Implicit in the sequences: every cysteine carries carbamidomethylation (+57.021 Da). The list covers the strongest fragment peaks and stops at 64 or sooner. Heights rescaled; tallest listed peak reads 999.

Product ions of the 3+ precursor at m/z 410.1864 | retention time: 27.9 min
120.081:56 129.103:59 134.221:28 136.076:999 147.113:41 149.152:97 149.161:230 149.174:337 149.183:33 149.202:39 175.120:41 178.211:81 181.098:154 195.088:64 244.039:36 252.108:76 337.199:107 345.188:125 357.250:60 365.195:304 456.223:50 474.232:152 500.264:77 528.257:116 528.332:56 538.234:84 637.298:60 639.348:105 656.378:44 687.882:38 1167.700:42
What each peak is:
imm Y: 136.08
y1: 175.12
b2: 195.09
b3: 252.11
a4: 337.20
y3-CH4SO: 345.19
b4: 365.20
y4-CH4SO: 474.23
a5: 500.26
b5: 528.26
y4: 538.23
y5-CH4SO: 637.30
Best candidate: HGGLYYESM(ox)R (confidence 0.99)
Modifications: oxidation on M9
Monoisotopic mass: 1227.5343 Da
Explained intensity: 58%
Bond coverage: 6 of 9
Order not shown by the fragments: H1-G2, E7-M9

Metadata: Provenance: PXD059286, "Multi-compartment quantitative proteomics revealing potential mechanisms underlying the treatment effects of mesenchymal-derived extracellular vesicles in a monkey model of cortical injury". Sample: Macaca mulatta. The sample: material: depleted plasma; health: cortical injury of primary motor cortex; time: 14 days after injury (before second infusion). The digest was prepared with trypsin. Setup: Orbitrap Fusion Lumos, HCD.